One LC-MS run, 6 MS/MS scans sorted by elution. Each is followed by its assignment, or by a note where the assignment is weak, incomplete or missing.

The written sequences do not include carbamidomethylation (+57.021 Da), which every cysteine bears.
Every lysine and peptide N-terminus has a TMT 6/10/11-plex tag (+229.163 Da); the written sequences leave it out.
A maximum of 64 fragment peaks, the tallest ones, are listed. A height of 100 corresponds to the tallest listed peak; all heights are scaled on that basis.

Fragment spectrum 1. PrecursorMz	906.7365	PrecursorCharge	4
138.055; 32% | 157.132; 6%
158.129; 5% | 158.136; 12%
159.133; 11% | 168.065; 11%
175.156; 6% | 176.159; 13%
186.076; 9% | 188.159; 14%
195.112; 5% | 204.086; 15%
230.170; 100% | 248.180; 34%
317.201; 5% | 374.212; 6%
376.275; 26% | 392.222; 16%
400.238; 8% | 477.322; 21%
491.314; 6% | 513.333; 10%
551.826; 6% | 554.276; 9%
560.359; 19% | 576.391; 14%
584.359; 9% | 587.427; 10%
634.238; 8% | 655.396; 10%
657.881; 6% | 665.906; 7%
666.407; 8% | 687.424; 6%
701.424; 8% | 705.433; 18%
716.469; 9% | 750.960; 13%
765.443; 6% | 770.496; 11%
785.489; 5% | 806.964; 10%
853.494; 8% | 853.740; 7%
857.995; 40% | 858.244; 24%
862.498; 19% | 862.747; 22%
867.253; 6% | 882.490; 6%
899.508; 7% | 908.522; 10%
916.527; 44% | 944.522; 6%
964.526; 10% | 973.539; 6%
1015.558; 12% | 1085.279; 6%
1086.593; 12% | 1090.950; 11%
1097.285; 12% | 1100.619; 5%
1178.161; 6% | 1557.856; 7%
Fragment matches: y1+ +K = 376.275, y2+ +T = 477.322, y3+ +V = 576.391, y4+ +E = 705.433, y6+ +PN = 916.527, y8++ +GK = 665.906, y9++ +A = 701.424, y10++ +V = 750.960, y13++ +SID = 908.522, b1+ +K = 587.427, b2+ +E = 716.469, y4-H2O+ = 687.424, y6-NH3+ = 899.508, b3-H3PO4+ = 785.489, b7-H3PO4++ = 765.443, whole tag = 230.170, y8++ 13C = 666.407
Sequence: KES(+79.97)KEEET(+79.97)SIDVAGKPNEVTK
Certainty: 55%
Alternatives: KES(+79.97)KEEETS(+79.97)IDVAGKPNEVTK [40%]
Localization is not certain.

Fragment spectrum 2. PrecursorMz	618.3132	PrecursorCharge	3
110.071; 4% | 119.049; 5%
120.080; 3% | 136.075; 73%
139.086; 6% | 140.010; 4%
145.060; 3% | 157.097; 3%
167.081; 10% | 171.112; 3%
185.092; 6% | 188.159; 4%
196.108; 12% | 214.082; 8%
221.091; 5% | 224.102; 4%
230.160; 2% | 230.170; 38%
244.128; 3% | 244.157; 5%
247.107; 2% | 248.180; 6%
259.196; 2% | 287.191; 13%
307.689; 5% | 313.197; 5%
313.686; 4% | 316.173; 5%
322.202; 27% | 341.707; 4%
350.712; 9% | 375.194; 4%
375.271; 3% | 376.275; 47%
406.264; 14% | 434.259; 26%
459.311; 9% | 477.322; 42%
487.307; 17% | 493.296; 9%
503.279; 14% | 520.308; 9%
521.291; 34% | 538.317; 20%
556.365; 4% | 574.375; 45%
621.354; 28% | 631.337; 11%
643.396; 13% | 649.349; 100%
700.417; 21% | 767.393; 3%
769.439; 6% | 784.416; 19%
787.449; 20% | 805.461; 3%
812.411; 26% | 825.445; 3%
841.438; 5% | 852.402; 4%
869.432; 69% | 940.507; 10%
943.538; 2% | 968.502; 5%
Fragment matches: y1+ +K = 376.275, y2+ +T = 477.322, y3+ +P = 574.375, b1+ +G = 287.191, b2+ +F = 434.259, b3+ +S = 521.291, b4+ +Q = 649.349, b5+ +Y = 812.411, b6+ +G = 869.432, b7+ +V = 968.502, y2-H2O+ = 459.311, y2-H2O++ = 230.160, y3-H2O+ = 556.365, y4-H3PO4+ = 643.396, y4-H3PO4++ = 322.202, y5-H3PO4+ = 700.417, y5-H3PO4++ = 350.712, y6-H3PO4+ = 787.449, y8-H3PO4+ = 943.538, b3-H2O+ = 503.279, b4-H2O+ = 631.337, b6-NH3+ = 852.402, a1+ = 259.196, a2+ = 406.264, a3+ = 493.296, a4+ = 621.354, a5+ = 784.416, a6+ = 841.438, a7+ = 940.507, internal SG = 145.060, internal GV = 157.097, internal YG = 221.091, internal GVS = 244.128, imm F = 120.080, imm Y = 136.075, whole tag = 230.170
Sequence: GFSQYGVSGS(+79.97)PTK
Certainty: 99%
Alternatives: n/a

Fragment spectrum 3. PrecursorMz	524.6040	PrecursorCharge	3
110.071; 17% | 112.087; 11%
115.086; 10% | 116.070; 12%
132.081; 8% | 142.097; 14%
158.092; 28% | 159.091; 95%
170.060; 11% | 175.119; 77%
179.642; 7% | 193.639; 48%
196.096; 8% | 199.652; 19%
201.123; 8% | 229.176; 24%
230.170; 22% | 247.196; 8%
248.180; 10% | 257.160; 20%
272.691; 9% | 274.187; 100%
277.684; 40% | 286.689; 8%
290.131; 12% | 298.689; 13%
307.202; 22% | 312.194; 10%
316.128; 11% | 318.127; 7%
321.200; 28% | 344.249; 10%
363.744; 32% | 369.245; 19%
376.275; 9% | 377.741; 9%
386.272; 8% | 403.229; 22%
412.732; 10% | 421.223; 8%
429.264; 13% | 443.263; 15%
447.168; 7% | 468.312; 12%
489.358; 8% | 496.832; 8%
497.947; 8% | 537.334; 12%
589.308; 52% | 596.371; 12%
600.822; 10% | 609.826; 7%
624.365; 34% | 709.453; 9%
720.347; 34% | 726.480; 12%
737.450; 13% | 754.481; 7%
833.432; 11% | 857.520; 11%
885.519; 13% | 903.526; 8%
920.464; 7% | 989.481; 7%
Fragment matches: y1+ +R = 175.119, y2+ +V = 274.187, y3+ +E = 403.229, y4+ +W = 589.308, y5+ +M = 720.347, y6+ +L = 833.432, y7+ +S = 920.464, b1+ +R = 386.272, b1++ = 193.639, y1-NH3+ = 158.092, y2-NH3+ = 257.160, y8-H3PO4+ = 989.481, b2-NH3+ = 468.312, b3-H3PO4++ = 277.684, b4-H3PO4++ = 321.200, b5-H3PO4+ = 754.481, b5-H3PO4++ = 377.741, b6-H3PO4+ = 885.519, b6-H3PO4++ = 443.263, b8-H3PO4++ = 600.822, internal SL = 201.123, internal MW-CO = 290.131, internal WE = 316.128, internal MW = 318.127, internal MWE = 447.168, imm R-NH3 = 112.087, imm W = 159.091, whole tag = 230.170
Sequence: RVS(+79.97)SLMWEVR
Certainty: 95%
Alternatives: n/a

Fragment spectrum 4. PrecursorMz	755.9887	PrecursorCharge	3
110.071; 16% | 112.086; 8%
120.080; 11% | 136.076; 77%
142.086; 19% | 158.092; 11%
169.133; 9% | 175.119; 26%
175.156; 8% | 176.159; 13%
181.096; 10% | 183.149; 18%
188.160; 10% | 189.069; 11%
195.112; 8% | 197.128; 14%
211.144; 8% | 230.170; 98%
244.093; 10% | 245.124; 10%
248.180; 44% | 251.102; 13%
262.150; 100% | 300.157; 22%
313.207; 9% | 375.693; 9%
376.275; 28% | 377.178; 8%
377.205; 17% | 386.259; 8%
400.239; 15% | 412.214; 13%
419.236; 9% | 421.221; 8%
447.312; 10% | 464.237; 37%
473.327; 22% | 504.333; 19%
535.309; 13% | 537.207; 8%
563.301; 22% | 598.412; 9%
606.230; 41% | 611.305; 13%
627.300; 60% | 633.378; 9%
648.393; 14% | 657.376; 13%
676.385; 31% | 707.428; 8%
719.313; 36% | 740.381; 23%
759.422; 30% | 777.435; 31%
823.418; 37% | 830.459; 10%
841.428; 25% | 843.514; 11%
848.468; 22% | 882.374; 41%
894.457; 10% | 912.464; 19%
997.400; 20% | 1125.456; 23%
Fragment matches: y1+ +R = 175.119, y2+ +S = 262.150, y3+ +D = 377.178, y4+ +C = 537.207, b1+ +M(+15.99) = 377.205, b2+ +S = 464.237, b3+ +Y = 627.300, b4+ +L = 740.381, b5+ +T = 841.428, b6+ +A = 912.464, y1-NH3+ = 158.092, y2-NH3+ = 245.124, y5-H3PO4+ = 606.230, y6-H3PO4+ = 719.313, y7-H3PO4+ = 882.374, y8-H3PO4+ = 997.400, y10-H3PO4+ = 1125.456, b2-CH4SO+ = 400.239, b3-CH4SO+ = 563.301, b4-CH4SO+ = 676.385, b5-CH4SO+ = 777.435, b5-H2O+ = 823.418, b6-CH4SO+ = 848.468, b6-H2O+ = 894.457, internal MG = 189.069, internal GAD = 244.093, internal SY = 251.102, imm R-NH3 = 112.086, imm Y = 136.076, whole tag = 230.170
Sequence: M(+15.99)SYLTAMGADYLS(+79.97)CDSR
Certainty: 99%
Alternatives: n/a

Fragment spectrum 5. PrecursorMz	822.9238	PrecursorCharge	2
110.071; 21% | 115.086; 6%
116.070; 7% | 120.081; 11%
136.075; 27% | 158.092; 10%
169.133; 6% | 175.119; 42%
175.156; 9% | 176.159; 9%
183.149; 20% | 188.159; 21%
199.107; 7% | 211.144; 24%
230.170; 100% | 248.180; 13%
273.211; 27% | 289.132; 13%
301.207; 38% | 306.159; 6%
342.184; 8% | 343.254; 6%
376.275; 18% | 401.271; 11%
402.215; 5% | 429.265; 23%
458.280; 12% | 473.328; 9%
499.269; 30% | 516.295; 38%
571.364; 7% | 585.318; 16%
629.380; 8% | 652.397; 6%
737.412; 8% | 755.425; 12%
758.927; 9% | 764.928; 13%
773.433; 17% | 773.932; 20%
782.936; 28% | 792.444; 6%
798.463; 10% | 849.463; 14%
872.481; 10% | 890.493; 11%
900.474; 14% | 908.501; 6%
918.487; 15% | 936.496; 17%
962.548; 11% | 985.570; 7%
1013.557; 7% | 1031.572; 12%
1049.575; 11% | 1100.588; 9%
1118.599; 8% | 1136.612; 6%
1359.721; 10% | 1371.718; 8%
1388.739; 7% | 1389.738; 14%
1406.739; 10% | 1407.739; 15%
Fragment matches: y1+ +R = 175.119, y2+ +M = 306.159, y4+ +PL = 516.295, y5+ +I = 629.380, y6+ +Y = 792.444, y7+ +G = 849.463, y8+ +L = 962.548, y9+ +S = 1049.575, b1+ +A = 301.207, b2+ +Q = 429.265, y1-NH3+ = 158.092, y2-NH3+ = 289.132, y3-NH3+ = 402.215, y4-NH3+ = 499.269, y10-H3PO4+ = 1118.599, b4-H3PO4+ = 585.318, b6-H3PO4+ = 755.425, b7-H3PO4+ = 918.487, b8-H3PO4+ = 1031.572, a1+ = 273.211, a2+ = 401.271, precursor-H3PO4++ = 773.932, internal IP-CO = 183.149, internal IP = 211.144, internal PLM = 342.184, imm Y = 136.075, whole tag = 230.170
Sequence: AQS(+79.97)SLGYIPLMR
Certainty: 90%
Alternatives: AQSS(+79.97)LGYIPLMR [5%]
Localization is not certain.

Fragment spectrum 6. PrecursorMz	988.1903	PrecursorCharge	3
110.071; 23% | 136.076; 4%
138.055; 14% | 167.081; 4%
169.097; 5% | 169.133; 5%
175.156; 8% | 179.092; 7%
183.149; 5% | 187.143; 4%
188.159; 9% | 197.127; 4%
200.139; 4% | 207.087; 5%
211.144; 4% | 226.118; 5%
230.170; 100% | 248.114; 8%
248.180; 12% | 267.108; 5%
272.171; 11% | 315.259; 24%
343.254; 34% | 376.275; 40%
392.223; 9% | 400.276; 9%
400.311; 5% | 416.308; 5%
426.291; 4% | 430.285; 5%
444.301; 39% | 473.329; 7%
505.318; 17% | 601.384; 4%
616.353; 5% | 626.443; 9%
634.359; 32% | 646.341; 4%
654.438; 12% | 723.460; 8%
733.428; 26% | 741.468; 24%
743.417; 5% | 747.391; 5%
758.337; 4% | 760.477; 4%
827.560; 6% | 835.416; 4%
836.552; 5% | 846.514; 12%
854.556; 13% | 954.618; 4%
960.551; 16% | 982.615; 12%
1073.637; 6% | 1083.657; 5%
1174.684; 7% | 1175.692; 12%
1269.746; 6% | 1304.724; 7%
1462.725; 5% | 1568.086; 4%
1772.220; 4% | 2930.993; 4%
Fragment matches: y1+ +K = 376.275, y2+ +E = 505.318, y3+ +E = 634.359, y4+ +V = 733.428, y5+ +I = 846.514, y6+ +N = 960.551, y7+ +L = 1073.637, y8+ +T = 1174.684, b1+ +I = 343.254, b2+ +T = 444.301, b4+ +PL = 654.438, b5+ +S = 741.468, b6+ +L = 854.556, b7+ +Q = 982.615, b8+ +T = 1083.657, y3-H2O+ = 616.353, b2-H2O+ = 426.291, b5-H2O+ = 723.460, a1+ = 315.259, a2+ = 416.308, a4+ = 626.443, a7+ = 954.618, internal PL-CO = 183.149, internal PL = 211.144, internal HE = 267.108, imm H = 110.071, whole tag = 230.170
Sequence: ITPLSLQTQGSS(+79.97)HETLNIVEEK
Certainty: 55%
Alternatives: ITPLSLQTQGS(+79.97)SHETLNIVEEK [40%]
Localization is not certain.

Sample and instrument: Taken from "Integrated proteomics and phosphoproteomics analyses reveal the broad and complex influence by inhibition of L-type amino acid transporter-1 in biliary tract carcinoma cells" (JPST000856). Organism(s): Homo sapiens. Cells treated with JPH203 for 1 day; proteins digested, TMT-labelled, phosphopeptides enriched by immobilized metal affinity chromatography (IMAC) or whole proteome analysed; fractionated; LC-MS/MS on Q Exactive with MS2-based TMT quantitation. Digest: trypsin. The experiment used Q Exactive as its mass spectrometer.